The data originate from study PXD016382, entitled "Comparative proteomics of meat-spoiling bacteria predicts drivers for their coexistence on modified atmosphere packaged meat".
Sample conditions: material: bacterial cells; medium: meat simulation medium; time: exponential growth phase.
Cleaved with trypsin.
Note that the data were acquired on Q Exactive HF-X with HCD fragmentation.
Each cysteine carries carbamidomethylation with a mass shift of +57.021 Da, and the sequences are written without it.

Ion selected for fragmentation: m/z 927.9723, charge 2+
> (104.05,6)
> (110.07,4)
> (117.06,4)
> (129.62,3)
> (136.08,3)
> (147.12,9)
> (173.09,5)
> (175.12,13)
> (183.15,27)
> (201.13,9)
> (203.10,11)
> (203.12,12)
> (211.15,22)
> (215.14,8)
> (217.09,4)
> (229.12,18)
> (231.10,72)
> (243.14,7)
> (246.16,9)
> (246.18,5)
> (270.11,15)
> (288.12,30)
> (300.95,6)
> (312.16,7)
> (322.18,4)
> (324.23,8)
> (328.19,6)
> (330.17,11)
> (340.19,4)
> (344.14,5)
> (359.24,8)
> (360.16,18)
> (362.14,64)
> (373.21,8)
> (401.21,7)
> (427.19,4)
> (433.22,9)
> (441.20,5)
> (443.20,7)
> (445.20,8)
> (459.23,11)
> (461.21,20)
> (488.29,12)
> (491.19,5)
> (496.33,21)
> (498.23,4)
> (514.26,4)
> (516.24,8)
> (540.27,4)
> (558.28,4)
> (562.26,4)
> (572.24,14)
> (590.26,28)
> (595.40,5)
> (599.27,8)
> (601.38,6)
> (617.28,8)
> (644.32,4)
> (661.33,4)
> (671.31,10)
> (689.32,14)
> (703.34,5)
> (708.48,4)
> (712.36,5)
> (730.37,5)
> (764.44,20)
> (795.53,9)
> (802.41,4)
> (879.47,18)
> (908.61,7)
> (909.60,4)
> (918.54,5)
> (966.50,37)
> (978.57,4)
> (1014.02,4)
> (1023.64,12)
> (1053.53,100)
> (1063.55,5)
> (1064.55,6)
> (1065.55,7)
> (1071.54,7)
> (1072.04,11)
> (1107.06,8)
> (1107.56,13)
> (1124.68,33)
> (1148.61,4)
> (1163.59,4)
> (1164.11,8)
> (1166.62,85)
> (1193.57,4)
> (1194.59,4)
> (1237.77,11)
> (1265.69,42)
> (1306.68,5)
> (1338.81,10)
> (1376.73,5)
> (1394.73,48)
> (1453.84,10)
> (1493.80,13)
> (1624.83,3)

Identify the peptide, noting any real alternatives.
TEMVEVLSSDYIELAR
How sure: high

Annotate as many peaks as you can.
[(104.05, "imm M"), (136.08, "imm Y"), (175.12, "y1"), (201.13, "internal-LS"), (203.10, "a2"), (215.14, "internal-IE-CO"), (229.12, "internal-VE"), (231.10, "b2"), (243.14, "internal-IE"), (246.16, "y2"), (328.19, "internal-VEV"), (360.16, "internal-EMV"), (362.14, "b3"), (433.22, "a4"), (443.20, "b4-H2O"), (461.21, "b4"), (488.29, "y4"), (562.26, "a5"), (572.24, "b5-H2O"), (590.26, "b5"), (601.38, "y5"), (661.33, "a6"), (671.31, "b6-H2O"), (689.32, "b6"), (764.44, "y6"), (802.41, "b7"), (879.47, "y7"), (966.50, "y8"), (1053.53, "y9"), (1148.61, "y10-H2O"), (1166.62, "y10"), (1265.69, "y11"), (1376.73, "y12-H2O"), (1394.73, "y12"), (1493.80, "y13")]

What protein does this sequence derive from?
ABC transporter permease (RAK27_07315, A0AAW9JY86, Carnobacterium maltaromaticum), residues 197 to 212.

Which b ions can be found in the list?
b2, b3, b4, b5, b6 and b7.

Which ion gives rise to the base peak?
mz=1053.53; ion=y9; description=the last 9 residues (SSDYIELAR), charge 1+